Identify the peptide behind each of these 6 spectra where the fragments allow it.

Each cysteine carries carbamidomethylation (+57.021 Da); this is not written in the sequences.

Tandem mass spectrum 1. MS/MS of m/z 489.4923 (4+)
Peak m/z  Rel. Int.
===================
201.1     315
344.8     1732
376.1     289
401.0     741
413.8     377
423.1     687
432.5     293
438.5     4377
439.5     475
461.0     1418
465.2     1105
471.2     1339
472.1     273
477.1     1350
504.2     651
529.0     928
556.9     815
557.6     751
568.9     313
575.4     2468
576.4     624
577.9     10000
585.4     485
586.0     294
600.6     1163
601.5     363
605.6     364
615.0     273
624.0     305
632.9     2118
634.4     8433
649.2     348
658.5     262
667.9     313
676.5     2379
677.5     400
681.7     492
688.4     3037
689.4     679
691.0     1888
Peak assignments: 504.2 y4, 575.4 y5 +A, 688.4 y6 +L, 344.8 y6++, 471.2 b9++, 577.9 b11++ +DV, 634.4 b12++ +I, 691.0 b13++ +L, 461.0 b13+++, 529.0 b11-H3PO4++, 585.4 b12-H3PO4++, 465.2 parent-H3PO4++++, 576.4 y5 M+1, 689.4 y6 M+1
Match: KASSGS(+79.97)ADRDVILADLEK [very low] / KASS(+79.97)GSADRDVILADLEK [very low] / KAS(+79.97)SGSADRDVILADLEK [very low]
These differ only in where the modification sits.

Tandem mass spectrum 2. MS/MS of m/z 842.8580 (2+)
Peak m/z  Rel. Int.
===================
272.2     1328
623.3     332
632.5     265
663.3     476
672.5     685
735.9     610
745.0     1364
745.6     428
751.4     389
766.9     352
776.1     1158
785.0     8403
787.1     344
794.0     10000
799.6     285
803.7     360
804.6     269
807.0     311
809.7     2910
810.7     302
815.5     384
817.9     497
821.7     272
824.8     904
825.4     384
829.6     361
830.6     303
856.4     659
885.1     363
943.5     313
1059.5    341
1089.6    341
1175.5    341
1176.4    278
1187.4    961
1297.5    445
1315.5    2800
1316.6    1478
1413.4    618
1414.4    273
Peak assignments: 272.2 y2 +PR, 885.1 y7, 1059.5 y9 +SS, 1187.4 y11 +GA, 672.5 y13++ +GV, 1175.5 b12, 1413.4 b14 +GT(+79.97), 787.1 y7-H3PO4, 1089.6 y11-H3PO4, 623.3 y13-H3PO4++, 1315.5 b14-H3PO4, 794.0 parent-H3PO4++, 1176.4 b12 M+1, 1316.6 b14-H3PO4 M+1, 1414.4 b14 M+1
Match: LLDGVGASSS(+79.97)AHGT(+79.97)PR [low] / LLDGVGAS(+79.97)SSAHGT(+79.97)PR [very low] / LLDGVGASS(+79.97)SAHGT(+79.97)PR [very low]
These differ only in where the modification sits.

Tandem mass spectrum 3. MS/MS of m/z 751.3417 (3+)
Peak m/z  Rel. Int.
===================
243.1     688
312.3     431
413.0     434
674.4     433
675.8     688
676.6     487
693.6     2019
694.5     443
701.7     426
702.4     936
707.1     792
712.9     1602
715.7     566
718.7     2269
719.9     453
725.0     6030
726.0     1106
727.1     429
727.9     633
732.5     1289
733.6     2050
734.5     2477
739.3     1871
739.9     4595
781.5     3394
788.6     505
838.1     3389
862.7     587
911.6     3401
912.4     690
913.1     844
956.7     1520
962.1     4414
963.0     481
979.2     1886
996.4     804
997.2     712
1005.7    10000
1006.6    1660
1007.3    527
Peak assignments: 725.0 y13++, 781.5 y14++ +L, 838.1 y15++ +L, 911.6 y16++ +F, 962.1 y17++ +T, 1005.7 y18++ +S, 243.1 b2 +NQ, 712.9 b13++, 675.8 y13-H3PO4++, 732.5 y14-H3PO4++, 862.7 y16-H3PO4++, 913.1 y17-H3PO4++, 956.7 y18-H3PO4++, 996.4 y18-H2O++, 312.3 b3-H2O, 674.4 b6-NH3, 718.7 parent-H3PO4+++
Match: NQSTFLLPSAYDSDKVS(+79.97)DGK [low] / NQSTFLLPSAYDS(+79.97)DKVSDGK [very low] / NQSTFLLPS(+79.97)AYDSDKVSDGK [very low]
These differ only in where the modification sits.

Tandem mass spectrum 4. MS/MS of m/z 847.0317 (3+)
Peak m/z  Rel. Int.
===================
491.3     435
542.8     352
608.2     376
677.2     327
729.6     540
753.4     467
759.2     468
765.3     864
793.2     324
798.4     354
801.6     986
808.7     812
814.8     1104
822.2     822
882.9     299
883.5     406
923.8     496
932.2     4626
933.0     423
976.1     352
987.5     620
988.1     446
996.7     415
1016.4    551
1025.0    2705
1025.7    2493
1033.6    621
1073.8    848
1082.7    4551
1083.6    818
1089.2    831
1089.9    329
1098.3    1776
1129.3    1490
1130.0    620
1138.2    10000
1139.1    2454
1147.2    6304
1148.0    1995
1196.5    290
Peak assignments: 608.2 y11++, 729.6 y13++ +LE, 932.2 y17++, 996.7 y18++ +E, 1025.0 y19++ +G, 1147.2 y21++ +ED, 1196.5 y22++ +V, 491.3 b4, 677.2 b6 +GE, 801.6 y16-H3PO4++, 882.9 y17-H3PO4++, 987.5 y18-H2O++, 976.1 y19-H3PO4++, 1098.3 y21-H3PO4++, 765.3 y21+++ or y14++, 822.2 y15++ or b7-H2O, 1082.7 y20++ or b19++, 814.8 parent-H3PO4+++
Match: FVEDGEYGNALEMGKNS(+79.97)NQAGTK [medium] / FVEDGEYGNALEMGKNSNQAGT(+79.97)K [very low]
These differ only in where the modification sits.

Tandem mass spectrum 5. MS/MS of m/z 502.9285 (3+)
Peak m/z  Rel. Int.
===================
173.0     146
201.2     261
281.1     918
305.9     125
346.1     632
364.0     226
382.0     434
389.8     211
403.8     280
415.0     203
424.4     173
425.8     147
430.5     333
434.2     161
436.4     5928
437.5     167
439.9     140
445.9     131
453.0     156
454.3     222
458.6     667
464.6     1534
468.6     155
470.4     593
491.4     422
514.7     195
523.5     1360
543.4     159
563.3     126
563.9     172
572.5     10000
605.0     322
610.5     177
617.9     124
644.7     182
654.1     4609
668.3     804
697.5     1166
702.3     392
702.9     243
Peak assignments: 389.8 y7++, 572.5 y10++ +PTS(+79.97), 654.1 y11++ +Y, 436.4 y11+++, 697.5 y12++ +S, 201.2 b2 +LS, 364.0 b3 +Y, 605.0 y11-H3PO4++, 346.1 b3-H2O, 464.6 y8-H2O++ or y8-NH3++, 523.5 y10-H3PO4++ or y9++
Match: LSYPTS(+79.97)PALPKPR [fairly high]

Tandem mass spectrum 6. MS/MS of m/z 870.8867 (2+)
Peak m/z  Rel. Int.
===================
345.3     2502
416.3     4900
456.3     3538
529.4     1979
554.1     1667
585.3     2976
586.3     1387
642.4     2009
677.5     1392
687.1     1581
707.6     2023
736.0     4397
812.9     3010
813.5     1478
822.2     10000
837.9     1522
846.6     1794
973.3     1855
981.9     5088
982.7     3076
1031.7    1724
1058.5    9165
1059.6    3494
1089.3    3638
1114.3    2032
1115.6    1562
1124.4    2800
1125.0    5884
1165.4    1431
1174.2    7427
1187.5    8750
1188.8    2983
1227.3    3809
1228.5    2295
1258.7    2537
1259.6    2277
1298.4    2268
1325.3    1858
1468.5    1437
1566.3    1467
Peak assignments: 345.3 y3 +GIR, 416.3 y4 +A, 529.4 y5 +I, 1058.5 y10, 1187.5 y11 +E, 1258.7 y12 +A, 554.1 b5, 1325.3 b12, 677.5 y13-H2O++, 456.3 b5-H3PO4, 585.3 b6-H3PO4, 1114.3 b11-H3PO4, 642.4 y6 or b7-H3PO4, 822.2 parent-H3PO4++, 586.3 b6-H3PO4 M+1, 1059.6 y10 M+1, 1259.6 y12 M+1
Match: S(+79.97)SDLAEGDEDLIAGIR [low] / SS(+79.97)DLAEGDEDLIAGIR [low]
These differ only in where the modification sits.

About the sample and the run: organism=Arabidopsis thaliana. The peptides result from digestion with trypsin. Note that the instrument was LTQ Orbitrap. MS2 resolution: low (0.5 m/z tolerance).